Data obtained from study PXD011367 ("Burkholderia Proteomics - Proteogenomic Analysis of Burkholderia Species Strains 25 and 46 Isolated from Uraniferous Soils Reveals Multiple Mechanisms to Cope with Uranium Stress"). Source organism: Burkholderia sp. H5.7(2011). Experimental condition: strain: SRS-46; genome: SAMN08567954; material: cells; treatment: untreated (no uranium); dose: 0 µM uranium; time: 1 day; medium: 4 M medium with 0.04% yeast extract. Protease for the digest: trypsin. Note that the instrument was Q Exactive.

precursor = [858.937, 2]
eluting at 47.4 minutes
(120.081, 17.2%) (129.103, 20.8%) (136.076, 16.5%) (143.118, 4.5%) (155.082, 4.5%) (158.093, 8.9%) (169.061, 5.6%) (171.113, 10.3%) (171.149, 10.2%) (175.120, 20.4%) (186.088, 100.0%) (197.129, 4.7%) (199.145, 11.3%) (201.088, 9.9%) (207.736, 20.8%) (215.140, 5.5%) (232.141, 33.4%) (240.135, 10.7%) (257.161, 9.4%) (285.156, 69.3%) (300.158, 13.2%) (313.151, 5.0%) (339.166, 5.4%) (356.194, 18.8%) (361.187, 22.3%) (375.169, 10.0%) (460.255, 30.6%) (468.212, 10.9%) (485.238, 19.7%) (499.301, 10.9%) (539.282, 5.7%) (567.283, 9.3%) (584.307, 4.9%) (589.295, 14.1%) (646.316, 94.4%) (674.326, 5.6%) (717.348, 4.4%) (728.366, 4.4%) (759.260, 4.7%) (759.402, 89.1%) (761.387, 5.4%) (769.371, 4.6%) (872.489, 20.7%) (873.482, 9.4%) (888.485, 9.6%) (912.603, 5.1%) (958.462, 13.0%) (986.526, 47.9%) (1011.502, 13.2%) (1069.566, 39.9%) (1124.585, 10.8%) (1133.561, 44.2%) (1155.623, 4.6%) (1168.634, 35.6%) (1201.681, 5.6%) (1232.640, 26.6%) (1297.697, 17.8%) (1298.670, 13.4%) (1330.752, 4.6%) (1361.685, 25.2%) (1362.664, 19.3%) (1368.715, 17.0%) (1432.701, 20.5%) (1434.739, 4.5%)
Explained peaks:
175.120  y1
232.141  y2
361.187  y3
460.255  y4
589.295  y5
646.316  y6
759.402  y7
872.489  y8
986.526  y9
1133.561  y10
567.283  y10++
1232.640  y11
1361.685  y12
1432.701  y13
186.088  b2
285.156  b3
356.194  b4
485.238  b5
584.307  b6
958.462  b9
1069.566  y10-CH4SO
1168.634  y11-CH4SO
1368.715  y13-CH4SO
169.061  b2-NH3
339.166  b4-NH3
468.212  b5-NH3
158.093  a2
257.161  a3
143.118  internal-VA-CO
171.113  internal-VA
201.088  internal-AE
300.158  internal-VAE
375.169  internal-M[Oxidation]NI
Sequences that fit:
1) ANVAEVM[Oxidation]NIIGEVEGR, 99%
Modified residues: oxidation on M7; Theoretical neutral mass: 1715.8512 Da; Share of listed intensity explained: 76%; Bond coverage: 14 of 15; Order taken from the database: A1-N2